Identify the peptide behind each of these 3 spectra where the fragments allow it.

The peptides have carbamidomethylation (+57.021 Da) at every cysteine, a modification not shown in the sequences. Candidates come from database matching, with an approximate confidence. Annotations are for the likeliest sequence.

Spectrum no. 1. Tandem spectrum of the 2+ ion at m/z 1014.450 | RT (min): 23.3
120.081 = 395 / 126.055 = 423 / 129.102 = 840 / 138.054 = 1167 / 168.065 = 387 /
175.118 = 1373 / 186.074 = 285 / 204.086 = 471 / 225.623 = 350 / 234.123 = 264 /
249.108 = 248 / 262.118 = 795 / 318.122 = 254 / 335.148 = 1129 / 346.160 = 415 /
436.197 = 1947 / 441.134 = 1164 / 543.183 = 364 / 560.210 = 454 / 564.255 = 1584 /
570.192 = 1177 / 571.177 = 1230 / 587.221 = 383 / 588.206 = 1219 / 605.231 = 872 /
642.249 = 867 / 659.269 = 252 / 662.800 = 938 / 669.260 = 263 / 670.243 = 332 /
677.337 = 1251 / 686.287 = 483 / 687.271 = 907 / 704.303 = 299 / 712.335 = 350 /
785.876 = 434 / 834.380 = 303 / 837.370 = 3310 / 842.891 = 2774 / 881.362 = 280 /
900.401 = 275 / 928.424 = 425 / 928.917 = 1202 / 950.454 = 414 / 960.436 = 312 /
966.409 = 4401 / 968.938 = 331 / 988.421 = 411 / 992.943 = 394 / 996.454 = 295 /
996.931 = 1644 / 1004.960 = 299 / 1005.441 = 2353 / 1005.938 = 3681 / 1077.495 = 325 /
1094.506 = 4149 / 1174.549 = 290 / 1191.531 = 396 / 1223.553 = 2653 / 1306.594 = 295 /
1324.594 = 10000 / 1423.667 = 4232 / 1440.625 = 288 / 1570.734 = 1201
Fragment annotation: 175.118 y1 +R | 335.148 y2 +C | 436.197 y3 +T | 564.255 y4 +Q | 677.337 y5 +L | 837.370 y6 +C | 966.409 y7 +E | 1094.506 y8 +K | 1223.553 y9 +E | 1324.594 y10 +T | 662.800 y10^2 | 1423.667 y11 +V | 712.335 y11^2 | 1570.734 y12 +F | 785.876 y12^2 | 842.891 y13^2 +N | 900.401 y14^2 +N(deam) | 928.917 y15^2 +G | 605.231 b6 | 704.303 b7 +V | 1191.531 b11 | 318.122 y2-NH3 | 1306.594 y10-H2O | 834.380 y13-NH3^2 | 441.134 b5-NH3 | 587.221 b6-H2O | 588.206 b6-NH3 | 686.287 b7-H2O | 687.271 b7-NH3 | 1005.441 prec-H2O^2 | 1005.938 prec-NH3^2 | 234.123 int. NF-CO | 262.118 int. NF | 120.081 imm(F)
Best candidate: GNGN(deam)NFVTEKECLQTCR
Confidence in the match: 0.50
Next best: GN(deam)GNNFVTEKECLQTCR, probability 0.45
Neutral mass: 2026.885 Da

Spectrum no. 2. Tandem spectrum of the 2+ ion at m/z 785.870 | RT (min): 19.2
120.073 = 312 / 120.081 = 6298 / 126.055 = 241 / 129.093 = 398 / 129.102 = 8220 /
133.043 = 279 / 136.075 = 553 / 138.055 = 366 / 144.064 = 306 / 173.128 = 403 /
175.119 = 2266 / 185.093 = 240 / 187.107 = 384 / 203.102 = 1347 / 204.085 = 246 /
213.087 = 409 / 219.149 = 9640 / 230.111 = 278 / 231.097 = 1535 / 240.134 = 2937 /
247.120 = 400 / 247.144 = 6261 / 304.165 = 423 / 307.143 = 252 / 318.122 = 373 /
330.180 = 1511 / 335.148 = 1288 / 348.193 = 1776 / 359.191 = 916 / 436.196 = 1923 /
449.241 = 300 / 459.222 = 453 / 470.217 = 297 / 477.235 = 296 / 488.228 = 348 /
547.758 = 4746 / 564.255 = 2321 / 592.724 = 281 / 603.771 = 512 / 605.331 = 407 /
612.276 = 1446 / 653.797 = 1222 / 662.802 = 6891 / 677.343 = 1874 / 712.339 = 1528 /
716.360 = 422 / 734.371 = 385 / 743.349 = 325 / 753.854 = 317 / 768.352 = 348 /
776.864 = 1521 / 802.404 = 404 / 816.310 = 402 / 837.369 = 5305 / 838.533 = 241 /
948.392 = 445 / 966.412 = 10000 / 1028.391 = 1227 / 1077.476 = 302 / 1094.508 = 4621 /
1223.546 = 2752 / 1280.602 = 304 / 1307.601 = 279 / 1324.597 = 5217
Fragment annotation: 175.119 y1 +R | 335.148 y2 +C | 436.196 y3 +T | 564.255 y4 +Q | 677.343 y5 +L | 837.369 y6 +C | 966.412 y7 +E | 1094.508 y8 +K | 547.758 y8^2 | 1223.546 y9 +E | 612.276 y9^2 | 1324.597 y10 +T | 662.802 y10^2 | 712.339 y11^2 +V | 247.144 b2 +FV | 348.193 b3 +T | 477.235 b4 +E | 605.331 b5 +K | 734.371 b6 +E | 318.122 y2-NH3 | 1077.476 y8-NH3 | 603.771 y9-NH3^2 | 653.797 y10-H2O^2 | 330.180 b3-H2O | 459.222 b4-H2O | 716.360 b6-H2O | 219.149 a2 | 449.241 a4 | 776.864 prec-H2O^2 | 203.102 int. TE-CO | 213.087 int. TE-H2O | 230.111 int. QT | 231.097 int. TE | 359.191 int. TEK | 120.081 imm(F) | 133.043 imm(C(cam))
Best candidate: FVTEKECLQTCR
Confidence in the match: 0.99
Next best: none
Neutral mass: 1569.725 Da

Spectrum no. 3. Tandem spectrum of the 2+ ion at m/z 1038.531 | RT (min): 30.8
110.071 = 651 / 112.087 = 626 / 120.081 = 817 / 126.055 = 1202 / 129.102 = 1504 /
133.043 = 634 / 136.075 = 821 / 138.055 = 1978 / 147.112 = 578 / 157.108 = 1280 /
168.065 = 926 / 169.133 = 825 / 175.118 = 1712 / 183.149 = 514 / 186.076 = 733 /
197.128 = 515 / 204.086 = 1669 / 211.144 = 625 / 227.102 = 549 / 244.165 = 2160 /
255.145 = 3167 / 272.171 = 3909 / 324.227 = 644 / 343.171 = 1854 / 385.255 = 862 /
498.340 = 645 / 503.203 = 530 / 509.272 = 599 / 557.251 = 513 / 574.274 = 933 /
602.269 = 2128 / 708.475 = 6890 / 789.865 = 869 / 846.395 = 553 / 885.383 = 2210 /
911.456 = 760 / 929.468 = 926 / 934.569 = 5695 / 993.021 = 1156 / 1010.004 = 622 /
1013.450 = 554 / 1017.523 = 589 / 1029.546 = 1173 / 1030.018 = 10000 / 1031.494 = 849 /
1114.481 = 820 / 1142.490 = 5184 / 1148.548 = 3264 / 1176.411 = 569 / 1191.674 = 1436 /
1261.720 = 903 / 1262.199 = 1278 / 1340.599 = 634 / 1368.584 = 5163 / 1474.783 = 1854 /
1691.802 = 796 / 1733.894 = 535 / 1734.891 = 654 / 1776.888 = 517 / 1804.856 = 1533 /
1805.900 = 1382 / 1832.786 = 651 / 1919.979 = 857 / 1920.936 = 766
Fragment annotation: 175.118 y1 +R | 272.171 y2 +P | 385.255 y3 +I | 498.340 y4 +L | 708.475 y6 +PI | 934.569 y8 +PE | 1191.674 y10 +QE | 1474.783 y13 +PGE | 1733.894 y15 +CV | 343.171 b3 +RGE | 503.203 b4 +C | 602.269 b5 +V | 885.383 b8 +PGE | 1013.450 b9 +Q | 1142.490 b10 +E | 1368.584 b12 +PE | 789.865 b14^2 +PI | 1691.802 b15 +L | 846.395 b15^2 | 157.108 y1-H2O | 255.145 y2-NH3 | 574.274 a5 | 1030.018 prec-NH3^2 | 169.133 int. VP-CO | 183.149 int. PI-CO | 197.128 int. VP | 211.144 int. PI | 227.102 int. EP | 324.227 int. PIL | 112.087 imm(R-NH3) | 133.043 imm(C(cam)) | 1734.891 y15+i
Best candidate: RGECVPGEQEPEPILIPR
Confidence in the match: 0.99
Next best: none
Neutral mass: 2075.047 Da

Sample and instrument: The sample was prepared from Homo sapiens. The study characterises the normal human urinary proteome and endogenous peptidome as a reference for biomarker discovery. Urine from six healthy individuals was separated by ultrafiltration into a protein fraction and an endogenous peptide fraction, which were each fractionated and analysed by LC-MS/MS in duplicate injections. Experimental condition: material: urine; clinical group: healthy; extract: protein fraction (ultrafiltration retentate, digested); fraction: fraction 6; method: LC-MS/MS, Q Exactive. Fragment ions were generated by HCD.